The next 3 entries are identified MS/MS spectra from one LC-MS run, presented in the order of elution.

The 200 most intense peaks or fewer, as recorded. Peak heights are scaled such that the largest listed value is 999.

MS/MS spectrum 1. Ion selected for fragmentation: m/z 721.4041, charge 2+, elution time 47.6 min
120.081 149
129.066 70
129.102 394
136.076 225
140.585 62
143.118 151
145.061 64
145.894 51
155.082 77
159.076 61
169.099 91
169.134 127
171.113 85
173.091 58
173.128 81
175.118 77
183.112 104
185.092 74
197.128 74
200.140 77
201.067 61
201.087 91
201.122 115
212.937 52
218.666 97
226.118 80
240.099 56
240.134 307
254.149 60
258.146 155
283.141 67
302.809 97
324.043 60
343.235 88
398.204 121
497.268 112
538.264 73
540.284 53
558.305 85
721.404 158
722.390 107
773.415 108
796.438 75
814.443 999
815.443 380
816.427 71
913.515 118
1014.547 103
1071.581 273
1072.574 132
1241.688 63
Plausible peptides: {"ISGIGTVPVGRVETG": "highly likely"}
Modifications: none | Precursor error: +0.0 ppm | Share of listed intensity explained: 54% | Cleavage: one end was not made by the enzyme
Fragment annotation: 814.44 y8, 913.52 y9 +V, 1014.55 y10 +T, 1071.58 y11 +G, 1241.69 y13 +GI, 201.12 b2 +IS, 258.15 b3 +G, 159.08 y2-18, 796.44 y8-18, 183.11 b2-18, 240.13 b3-18, 173.13 a2, 721.40 parent(2+), 143.12 internal GI-28, 145.06 internal SG, 169.13 internal VP-28, 171.11 internal GI, 197.13 internal VP, 254.15 internal PVG, 815.44 y8 M+1

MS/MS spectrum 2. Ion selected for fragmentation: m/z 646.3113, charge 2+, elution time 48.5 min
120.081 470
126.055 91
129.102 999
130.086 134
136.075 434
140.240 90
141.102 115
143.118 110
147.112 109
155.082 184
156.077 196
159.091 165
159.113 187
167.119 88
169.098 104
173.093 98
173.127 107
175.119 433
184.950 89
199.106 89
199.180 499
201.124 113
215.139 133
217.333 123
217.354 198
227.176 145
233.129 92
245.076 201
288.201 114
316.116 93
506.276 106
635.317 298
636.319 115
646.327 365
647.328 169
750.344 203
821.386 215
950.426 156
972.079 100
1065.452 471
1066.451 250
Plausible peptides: {"ILDEADEMLSR": "almost certain"}
Modifications: none | Precursor error: -3.5 ppm | Share of listed intensity explained: 35% | Cleavage: one end was not made by the enzyme
Fragment annotation: 175.12 y1 +R, 506.28 y4 +MLS, 635.32 y5 +E, 750.34 y6 +D, 821.39 y7 +A, 950.43 y8 +E, 1065.45 y9 +D, 227.18 b2 +IL, 199.18 a2, 316.12 internal DEA, 636.32 y5 M+1, 1066.45 y9 M+1

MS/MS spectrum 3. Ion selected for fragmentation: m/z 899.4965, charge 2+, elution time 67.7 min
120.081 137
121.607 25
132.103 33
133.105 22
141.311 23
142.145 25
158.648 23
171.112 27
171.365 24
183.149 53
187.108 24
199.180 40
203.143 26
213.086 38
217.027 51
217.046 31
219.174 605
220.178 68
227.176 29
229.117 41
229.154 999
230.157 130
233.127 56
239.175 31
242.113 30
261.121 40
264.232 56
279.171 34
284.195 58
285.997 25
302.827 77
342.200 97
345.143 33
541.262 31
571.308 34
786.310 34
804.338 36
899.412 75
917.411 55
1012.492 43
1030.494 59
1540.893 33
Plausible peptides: {"ATSAETQDLLLLDVVPL": "highly likely"}
Modifications: none | Precursor error: +0.7 ppm | Share of listed intensity explained: 48% | Cleavage: one end was not made by the enzyme
Fragment annotation: 132.10 y1 +L, 229.15 y2 +P, 804.34 b8, 917.41 b9 +L, 1030.49 b10 +L, 242.11 b3-18, 1012.49 b10-18, 199.18 internal LL-28, 227.18 internal LL, 229.12 internal DL, 342.20 internal DLL, 345.14 internal TQD, 230.16 y2 M+1

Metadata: Conditions of this sample: material: conidial surface peptides (trypsin shaving); medium: potato dextrose agar. The proteins underwent trypsin digestion. The data come from Q Exactive HF.